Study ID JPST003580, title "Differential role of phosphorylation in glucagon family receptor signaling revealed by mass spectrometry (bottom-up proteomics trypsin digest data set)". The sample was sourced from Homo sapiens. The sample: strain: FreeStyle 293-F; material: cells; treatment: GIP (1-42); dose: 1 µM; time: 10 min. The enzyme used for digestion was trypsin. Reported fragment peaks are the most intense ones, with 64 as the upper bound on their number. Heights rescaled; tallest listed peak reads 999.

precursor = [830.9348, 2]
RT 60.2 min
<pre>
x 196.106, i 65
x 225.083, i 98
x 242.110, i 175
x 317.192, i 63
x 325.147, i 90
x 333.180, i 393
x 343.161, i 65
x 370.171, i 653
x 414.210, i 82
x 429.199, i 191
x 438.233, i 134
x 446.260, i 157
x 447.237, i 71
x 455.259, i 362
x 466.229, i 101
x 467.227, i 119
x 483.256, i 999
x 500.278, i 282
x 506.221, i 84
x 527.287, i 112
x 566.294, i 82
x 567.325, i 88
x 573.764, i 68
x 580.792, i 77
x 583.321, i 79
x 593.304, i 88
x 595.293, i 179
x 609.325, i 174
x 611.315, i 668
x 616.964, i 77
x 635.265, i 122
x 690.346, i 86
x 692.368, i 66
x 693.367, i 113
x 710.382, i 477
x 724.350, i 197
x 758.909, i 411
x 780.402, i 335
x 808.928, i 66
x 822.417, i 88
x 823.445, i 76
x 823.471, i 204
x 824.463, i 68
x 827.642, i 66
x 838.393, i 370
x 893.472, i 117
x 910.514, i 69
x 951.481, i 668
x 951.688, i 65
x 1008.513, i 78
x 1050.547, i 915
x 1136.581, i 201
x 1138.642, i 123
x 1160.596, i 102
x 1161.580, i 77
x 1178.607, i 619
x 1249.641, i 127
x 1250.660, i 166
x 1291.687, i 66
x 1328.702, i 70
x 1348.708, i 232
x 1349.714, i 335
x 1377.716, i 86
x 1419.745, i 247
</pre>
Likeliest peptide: [Carbamidomethyl]-SPAGLQVLNDYLADK, probability 0.75
Observed mass: 1659.855 Da
Peak labels: 242.110 = b2, 333.180 = y3, 343.161 = internal LND, 370.171 = b4, 446.260 = y4, 455.259 = a5, 483.256 = b5, 506.221 = internal LNDY, 583.321 = a6, 593.304 = b6-18, 609.325 = y5, 611.315 = b6, 692.368 = b7-18, 710.382 = b7, 724.350 = y6, 758.909 = y14^2, 822.417 = parent-17^2, 823.471 = b8, 838.393 = y7, 951.481 = y8, 1050.547 = y9, 1160.596 = y10-18, 1161.580 = y10-17, 1178.607 = y10, 1291.687 = y11, 1348.708 = y12, 1349.714 = y12 iso1, 1419.745 = y13